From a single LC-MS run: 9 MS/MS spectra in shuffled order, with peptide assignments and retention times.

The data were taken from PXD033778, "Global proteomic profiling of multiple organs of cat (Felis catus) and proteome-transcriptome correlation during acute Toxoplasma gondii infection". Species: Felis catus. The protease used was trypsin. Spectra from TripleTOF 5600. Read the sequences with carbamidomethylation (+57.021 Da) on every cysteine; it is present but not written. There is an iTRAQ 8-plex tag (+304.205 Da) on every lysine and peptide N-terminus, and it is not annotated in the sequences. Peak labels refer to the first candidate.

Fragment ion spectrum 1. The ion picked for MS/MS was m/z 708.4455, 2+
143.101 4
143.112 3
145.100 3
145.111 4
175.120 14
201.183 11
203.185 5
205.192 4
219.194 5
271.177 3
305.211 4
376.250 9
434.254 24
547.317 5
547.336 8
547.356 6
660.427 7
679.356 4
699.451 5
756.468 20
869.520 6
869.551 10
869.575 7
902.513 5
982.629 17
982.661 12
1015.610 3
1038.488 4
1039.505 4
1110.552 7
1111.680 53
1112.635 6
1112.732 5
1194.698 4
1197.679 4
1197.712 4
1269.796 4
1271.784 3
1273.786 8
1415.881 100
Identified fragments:
175.120: y1+ +R
699.451: y6+
756.468: y7+ +G
869.551: y8+ +L
982.629: y9+ +L
434.254: b1+ +E
547.336: b2+ +L
660.427: b3+ +L
902.513: b6+ +GQG
1015.610: b7+ +L
271.177: y2-NH3+
1111.680: b8-NH3+
1415.881: prec+
305.211: cleaved tag
Sequences that fit:
#1 ELLGQGLLLR	99%
tR = 40.5 min

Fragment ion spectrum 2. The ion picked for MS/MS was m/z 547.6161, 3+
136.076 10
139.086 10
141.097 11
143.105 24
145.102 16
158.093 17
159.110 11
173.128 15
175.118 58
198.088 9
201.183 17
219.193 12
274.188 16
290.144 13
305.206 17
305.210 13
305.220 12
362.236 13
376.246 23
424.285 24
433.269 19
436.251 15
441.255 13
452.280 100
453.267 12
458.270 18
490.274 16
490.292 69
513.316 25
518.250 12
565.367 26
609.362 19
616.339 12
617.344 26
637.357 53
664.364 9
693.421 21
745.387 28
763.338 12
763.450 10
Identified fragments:
175.118: y1+ +R
290.144: y2+ +D
518.250: y4+ +VE
763.338: y6+ +NM
376.246: b1+ +A
490.292: b2+ +N
637.357: b3+ +F
158.093: y1-NH3+
609.362: a3+
305.210: cleaved tag
Sequences that fit:
#1 ANFLQNMVEDR	99%
tR = 41.1 min

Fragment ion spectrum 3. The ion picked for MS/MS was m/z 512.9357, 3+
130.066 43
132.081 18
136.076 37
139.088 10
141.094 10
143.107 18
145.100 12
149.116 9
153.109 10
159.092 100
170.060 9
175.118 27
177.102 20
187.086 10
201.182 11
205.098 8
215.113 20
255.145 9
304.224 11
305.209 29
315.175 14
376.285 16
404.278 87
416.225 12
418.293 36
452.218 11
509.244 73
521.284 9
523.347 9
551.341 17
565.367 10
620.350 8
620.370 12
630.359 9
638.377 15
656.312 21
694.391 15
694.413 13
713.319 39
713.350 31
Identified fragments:
175.118: y1+ +R
452.218: y4+ +GYG
509.244: y5+ +G
656.312: y6+ +F
404.278: b1+ +V
551.341: b2+ +F
638.377: b3+ +S
215.113: y2-NH3+
620.370: b3-H2O+
376.285: a1+
523.347: a2+
177.102: internal GF-CO
205.098: internal GF
136.076: imm(Y)
159.092: imm(W)
305.209: cleaved tag
Sequences that fit:
#1 VFSWGFGGYGR	99%
tR = 46.5 min

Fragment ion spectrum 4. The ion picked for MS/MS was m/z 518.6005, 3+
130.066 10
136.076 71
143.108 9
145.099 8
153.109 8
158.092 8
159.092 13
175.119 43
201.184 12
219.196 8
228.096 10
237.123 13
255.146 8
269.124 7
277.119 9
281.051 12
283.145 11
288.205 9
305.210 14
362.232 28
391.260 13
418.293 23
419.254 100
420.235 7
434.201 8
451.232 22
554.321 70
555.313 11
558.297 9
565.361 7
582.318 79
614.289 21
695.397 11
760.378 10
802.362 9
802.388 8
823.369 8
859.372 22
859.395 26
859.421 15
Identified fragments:
175.119: y1+ +R
451.232: y3+ +FE
614.289: y4+ +Y
802.362: y6+ +ST
859.395: y7+ +G
362.232: b1+ +G
419.254: b2+ +G
582.318: b3+ +Y
695.397: b4+ +I
158.092: y1-NH3+
434.201: y3-NH3+
391.260: a2+
554.321: a3+
277.119: internal FE
136.076: imm(Y)
305.210: cleaved tag
Sequences that fit:
#1 GGYIGSTYFER	99%
tR = 30.1 min

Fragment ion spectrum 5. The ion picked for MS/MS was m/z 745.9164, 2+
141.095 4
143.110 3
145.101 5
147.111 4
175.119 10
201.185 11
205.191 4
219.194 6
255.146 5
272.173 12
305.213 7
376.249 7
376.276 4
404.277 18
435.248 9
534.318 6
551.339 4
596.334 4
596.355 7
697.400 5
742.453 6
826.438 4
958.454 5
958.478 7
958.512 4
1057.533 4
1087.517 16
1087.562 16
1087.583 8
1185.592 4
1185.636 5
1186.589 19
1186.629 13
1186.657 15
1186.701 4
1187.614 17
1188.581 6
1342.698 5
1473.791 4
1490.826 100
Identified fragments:
175.119: y1+ +R
272.173: y2+ +P
596.355: y5+ +PIN
697.400: y6+ +T
826.438: y7+ +E
1087.562: y9+ +FN
404.277: b1+ +V
551.339: b2+ +F
255.146: y2-NH3+
1490.826: prec+
305.213: cleaved tag
Sequences that fit:
#1 VFNETPINPR	99%
tR = 29.0 min

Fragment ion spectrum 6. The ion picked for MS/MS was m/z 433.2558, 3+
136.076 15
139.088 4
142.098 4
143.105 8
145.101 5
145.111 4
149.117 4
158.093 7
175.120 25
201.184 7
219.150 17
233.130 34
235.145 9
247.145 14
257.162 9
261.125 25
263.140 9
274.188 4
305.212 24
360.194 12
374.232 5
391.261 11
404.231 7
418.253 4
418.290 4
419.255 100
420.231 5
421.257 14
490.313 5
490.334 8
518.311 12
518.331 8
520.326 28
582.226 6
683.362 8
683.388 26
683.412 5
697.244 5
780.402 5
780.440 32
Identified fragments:
175.120: y1+ +R
274.188: y2+ +V
421.257: y3+ +F
520.326: y4+ +V
683.388: y5+ +Y
780.440: y6+ +P
419.255: b1+ +N
518.331: b2+ +V
158.093: y1-NH3+
257.162: y2-NH3+
404.231: y3-NH3+
391.261: a1+
490.334: a2+
219.150: internal VF-CO
233.130: internal PY-CO
235.145: internal YV-CO
247.145: internal VF
261.125: internal PY
263.140: internal YV
360.194: internal VPY
136.076: imm(Y)
305.212: cleaved tag
Sequences that fit:
#1 NVPYVFVR	99%
tR = 31.5 min

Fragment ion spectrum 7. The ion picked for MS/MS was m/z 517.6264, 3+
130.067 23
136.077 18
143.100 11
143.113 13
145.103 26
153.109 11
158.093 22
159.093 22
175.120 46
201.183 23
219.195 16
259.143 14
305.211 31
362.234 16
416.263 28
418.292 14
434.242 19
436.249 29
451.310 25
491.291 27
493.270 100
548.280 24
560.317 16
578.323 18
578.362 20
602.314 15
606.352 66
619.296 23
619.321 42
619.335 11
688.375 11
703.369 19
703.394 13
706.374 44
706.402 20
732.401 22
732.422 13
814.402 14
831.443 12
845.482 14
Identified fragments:
175.120: y1+ +R
434.242: y4+ +SAT
548.280: y5+ +N
619.321: y6+ +A
732.401: y7+ +L
845.482: y8+ +L
491.291: b1+ +W
578.323: b2+ +S
706.374: b3+ +Q
158.093: y1-NH3+
259.143: y2-NH3+
560.317: b2-H2O+
688.375: b3-H2O+
159.093: imm(W)
305.211: cleaved tag
Sequences that fit:
#1 WSQLLANSATR	90%
tR = 37.8 min

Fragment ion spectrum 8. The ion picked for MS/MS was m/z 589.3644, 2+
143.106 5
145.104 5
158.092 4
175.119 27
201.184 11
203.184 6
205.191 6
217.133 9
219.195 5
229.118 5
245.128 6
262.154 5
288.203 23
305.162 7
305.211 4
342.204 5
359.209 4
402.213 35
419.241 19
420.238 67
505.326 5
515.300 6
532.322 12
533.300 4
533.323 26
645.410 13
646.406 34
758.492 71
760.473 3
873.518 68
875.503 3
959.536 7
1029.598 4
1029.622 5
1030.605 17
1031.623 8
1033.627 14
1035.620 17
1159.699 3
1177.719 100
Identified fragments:
175.119: y1+ +R
419.241: y3+ +PF
532.322: y4+ +L
645.410: y5+ +I
758.492: y6+ +I
420.238: b1+ +D
533.323: b2+ +I
646.406: b3+ +I
158.092: y1-NH3+
305.162: y2-NH3+
402.213: y3-NH3+
515.300: y4-NH3+
505.326: a2+
1177.719: prec+
217.133: internal PF-CO
245.128: internal PF
305.211: cleaved tag
Sequences that fit:
#1 DIILPFR	85%
#2 DILLPFR	10%
The sequence fits with Ile and with Leu.
tR = 38.3 min

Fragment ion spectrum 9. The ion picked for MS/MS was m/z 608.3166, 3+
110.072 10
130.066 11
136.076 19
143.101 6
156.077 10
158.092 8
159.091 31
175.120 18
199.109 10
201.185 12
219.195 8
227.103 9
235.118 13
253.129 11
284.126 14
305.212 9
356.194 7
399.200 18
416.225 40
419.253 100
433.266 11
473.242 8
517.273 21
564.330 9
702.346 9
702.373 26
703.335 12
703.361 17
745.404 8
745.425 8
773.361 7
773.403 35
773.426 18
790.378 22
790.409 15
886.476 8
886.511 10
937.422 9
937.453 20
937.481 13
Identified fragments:
175.120: y1+ +R
416.225: y4+ +PSG
517.273: y5+ +T
703.361: y6+ +W
790.378: y7+ +S
937.453: y8+ +F
419.253: b1+ +N
702.373: b4+ +PEG
773.403: b5+ +A
886.511: b6+ +L
158.092: y1-NH3+
399.200: y4-NH3+
773.361: y7-NH3+
199.109: internal TP
227.103: internal PE
284.126: internal PEG
159.091: imm(W)
305.212: cleaved tag
Sequences that fit:
#1 NPEGALFSWTPSGR	99%
tR = 39.8 min